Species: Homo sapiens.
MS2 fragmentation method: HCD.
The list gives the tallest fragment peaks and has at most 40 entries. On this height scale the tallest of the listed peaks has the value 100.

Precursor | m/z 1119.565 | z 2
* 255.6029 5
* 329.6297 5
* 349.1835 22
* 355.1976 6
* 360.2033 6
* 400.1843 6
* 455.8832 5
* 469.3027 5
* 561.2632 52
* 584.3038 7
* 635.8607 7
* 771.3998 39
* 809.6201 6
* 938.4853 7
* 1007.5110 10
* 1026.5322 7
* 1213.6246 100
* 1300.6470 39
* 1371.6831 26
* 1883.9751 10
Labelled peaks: 349.1835 = y3, 561.2632 = y5, 771.3998 = y7, 1213.6246 = y11, 1300.6470 = y12, 1371.6831 = y13, 1883.9751 = y18, 355.1976 = b4, 938.4853 = b10, 1026.5322 = y20-H2O^2+, 1007.5110 = b11-H2O, 400.1843 = SPSQ internal, 584.3038 = PSQSLA internal
Candidate: APVSPSQSLASPPTFPIPDSSR [0.90]
Theoretical neutral mass: 2237.1328 Da | Share of listed intensity explained: 89% | Bonds covered: 7 of 21 | Neutral mass: 2237.115 Da